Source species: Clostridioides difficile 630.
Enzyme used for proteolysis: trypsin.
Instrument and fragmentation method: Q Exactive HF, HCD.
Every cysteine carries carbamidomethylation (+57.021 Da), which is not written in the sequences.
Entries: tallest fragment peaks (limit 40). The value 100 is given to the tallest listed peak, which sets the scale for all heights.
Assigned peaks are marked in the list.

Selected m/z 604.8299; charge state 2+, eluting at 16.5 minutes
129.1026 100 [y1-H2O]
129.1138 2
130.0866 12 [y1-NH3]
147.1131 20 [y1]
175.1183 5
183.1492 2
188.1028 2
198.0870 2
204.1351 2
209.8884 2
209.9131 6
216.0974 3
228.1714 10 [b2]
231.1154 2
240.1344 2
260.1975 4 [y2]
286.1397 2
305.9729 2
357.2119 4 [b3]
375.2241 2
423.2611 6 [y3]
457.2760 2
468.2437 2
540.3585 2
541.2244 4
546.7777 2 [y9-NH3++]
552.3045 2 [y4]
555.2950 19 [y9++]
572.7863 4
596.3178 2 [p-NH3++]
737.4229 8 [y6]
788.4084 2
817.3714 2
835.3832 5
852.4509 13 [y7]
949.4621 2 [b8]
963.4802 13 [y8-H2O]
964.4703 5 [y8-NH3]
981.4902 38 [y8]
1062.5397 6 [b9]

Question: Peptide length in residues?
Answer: It has 10 residues.

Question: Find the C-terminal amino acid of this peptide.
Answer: K, lysine.

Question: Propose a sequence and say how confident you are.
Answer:
- VKEDGKEYIK	confident

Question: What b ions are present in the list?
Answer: b2, b3, b8 and b9.

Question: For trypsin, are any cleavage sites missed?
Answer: Missed cleavages: 2; C-terminal to K2 and K6.

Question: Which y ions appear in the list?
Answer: y1, y2, y3, y4, y6, y7, y8 and y9.

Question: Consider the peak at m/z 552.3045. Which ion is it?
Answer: mz=552.3045; ion=y4; description=the last 4 residues (EYIK), charge 1+